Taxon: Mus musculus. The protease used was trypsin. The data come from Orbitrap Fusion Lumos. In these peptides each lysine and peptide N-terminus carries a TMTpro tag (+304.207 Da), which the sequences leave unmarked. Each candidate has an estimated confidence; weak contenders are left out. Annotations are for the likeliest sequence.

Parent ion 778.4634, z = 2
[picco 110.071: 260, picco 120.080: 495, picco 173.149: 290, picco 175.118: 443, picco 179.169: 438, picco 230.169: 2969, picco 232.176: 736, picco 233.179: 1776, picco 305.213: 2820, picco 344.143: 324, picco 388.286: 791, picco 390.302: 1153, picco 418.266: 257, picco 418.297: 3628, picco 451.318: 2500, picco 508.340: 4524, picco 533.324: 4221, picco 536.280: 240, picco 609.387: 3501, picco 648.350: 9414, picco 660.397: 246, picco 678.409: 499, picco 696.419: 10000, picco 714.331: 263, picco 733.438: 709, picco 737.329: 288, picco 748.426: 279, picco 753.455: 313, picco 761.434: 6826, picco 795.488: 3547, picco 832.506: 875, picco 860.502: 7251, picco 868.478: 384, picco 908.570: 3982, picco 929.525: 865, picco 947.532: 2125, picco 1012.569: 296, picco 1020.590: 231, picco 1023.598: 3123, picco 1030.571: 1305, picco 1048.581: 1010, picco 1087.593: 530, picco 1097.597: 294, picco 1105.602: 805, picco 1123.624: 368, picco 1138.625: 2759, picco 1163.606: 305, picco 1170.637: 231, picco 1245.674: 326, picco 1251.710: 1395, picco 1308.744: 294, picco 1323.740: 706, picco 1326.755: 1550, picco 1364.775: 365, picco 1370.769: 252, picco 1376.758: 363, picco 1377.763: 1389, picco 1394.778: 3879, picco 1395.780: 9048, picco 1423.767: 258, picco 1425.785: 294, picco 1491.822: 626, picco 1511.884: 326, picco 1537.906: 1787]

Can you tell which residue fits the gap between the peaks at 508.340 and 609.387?
Observed 101.047, residue mass 101.048, matched to threonine (T).

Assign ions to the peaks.
451.318 y1
508.340 y2
609.387 y3
696.419 y4
795.488 y5
908.570 y6
1023.598 y7
1138.625 y8
418.297 b1
533.324 b2
648.350 b3
761.434 b4
860.502 b5
947.532 b6
1048.581 b7
1105.602 b8
678.409 y4-H2O
929.525 b6-H2O
1030.571 b7-H2O
1087.593 b8-H2O
390.302 a1
733.438 a4
832.506 a5
1020.590 a7
344.143 internal DDL
305.213 tag ion

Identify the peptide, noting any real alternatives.
LDDLVSTGK
Conf.: high, 99%

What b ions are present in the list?
b1, b2, b3, b4, b5, b6, b7 and b8.